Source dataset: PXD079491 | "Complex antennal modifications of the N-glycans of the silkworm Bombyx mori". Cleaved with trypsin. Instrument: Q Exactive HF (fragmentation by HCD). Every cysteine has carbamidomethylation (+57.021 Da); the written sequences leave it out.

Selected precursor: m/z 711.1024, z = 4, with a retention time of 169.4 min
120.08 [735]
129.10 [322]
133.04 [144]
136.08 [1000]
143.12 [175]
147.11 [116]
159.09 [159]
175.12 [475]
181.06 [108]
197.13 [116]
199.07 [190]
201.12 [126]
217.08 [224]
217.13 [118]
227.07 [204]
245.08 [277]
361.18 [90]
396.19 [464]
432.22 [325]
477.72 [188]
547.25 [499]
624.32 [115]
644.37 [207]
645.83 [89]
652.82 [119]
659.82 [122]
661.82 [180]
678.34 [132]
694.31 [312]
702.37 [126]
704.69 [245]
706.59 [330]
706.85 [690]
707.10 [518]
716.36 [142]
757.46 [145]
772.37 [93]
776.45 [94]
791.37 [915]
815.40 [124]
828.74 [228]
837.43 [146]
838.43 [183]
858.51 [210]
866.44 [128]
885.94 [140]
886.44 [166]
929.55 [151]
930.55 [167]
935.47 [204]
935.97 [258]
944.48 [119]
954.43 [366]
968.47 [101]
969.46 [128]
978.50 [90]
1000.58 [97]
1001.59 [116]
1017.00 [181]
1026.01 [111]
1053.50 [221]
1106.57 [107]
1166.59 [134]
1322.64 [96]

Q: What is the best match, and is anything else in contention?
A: EDIGINLHHWHWHLVYPFDAADR [confident]

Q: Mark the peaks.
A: 175.12: y1, 361.18: y3, 432.22: y4, 547.25: y5, 694.31: y6, 791.37: y7, 396.19: y7^2+, 954.43: y8, 477.72: y8^2+, 1053.50: y9, 1166.59: y10, 828.74: y20^3+, 866.44: y21^3+, 245.08: b2, 944.48: b15^2+, 1026.01: b16^2+, 227.07: b2-18, 885.94: b14-18^2+, 935.47: b15-18^2+, 1017.00: b16-18^2+, 217.08: a2, 706.59: prec-18^4+, 706.85: prec-17^4+, 120.08: imm F, 136.08: imm Y, 159.09: imm W, 707.10: prec-17^4+ M+1, 886.44: b14-18^2+ M+1, 935.97: b15-18^2+ M+1
Probably mixed in: LRQEYFMCAATLQDIIR (3+, m/z 710.03): 644.37: y5, 757.46: y6, 837.43: b6, 858.51: y7, 929.55: y8, 968.47: b7, 1000.58: y9